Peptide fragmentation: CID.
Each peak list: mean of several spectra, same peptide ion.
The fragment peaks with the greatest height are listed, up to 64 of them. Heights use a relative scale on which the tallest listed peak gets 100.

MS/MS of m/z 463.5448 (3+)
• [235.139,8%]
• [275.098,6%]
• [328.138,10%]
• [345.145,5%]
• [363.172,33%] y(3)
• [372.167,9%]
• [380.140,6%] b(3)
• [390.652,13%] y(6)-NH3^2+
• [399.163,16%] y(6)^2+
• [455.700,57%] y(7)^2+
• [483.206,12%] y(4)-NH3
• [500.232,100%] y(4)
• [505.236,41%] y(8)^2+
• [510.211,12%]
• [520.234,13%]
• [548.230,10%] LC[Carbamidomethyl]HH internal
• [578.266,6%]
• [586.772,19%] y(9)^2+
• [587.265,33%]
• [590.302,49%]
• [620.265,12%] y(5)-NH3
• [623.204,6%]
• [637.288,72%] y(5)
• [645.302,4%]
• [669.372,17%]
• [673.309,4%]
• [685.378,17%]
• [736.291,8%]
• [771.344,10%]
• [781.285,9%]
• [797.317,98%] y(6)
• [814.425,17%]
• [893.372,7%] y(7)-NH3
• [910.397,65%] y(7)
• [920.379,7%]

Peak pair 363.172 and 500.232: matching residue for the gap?
gap=137.060; residue=histidine (H); residue mass=137.059

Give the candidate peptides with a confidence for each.
DTYVLC[Carbamidomethyl]HHGMR 0.99

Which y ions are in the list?
y3, y4, y5, y6, y7, y8 and y9.

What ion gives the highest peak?
The peak at m/z 500.232 belongs to y(4), i.e. the last 4 residues (HGMR), charge 1+.

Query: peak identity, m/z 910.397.
The ion at m/z 910.397 is y(7), corresponding to the last 7 residues (LCHHGMR), charge 1+.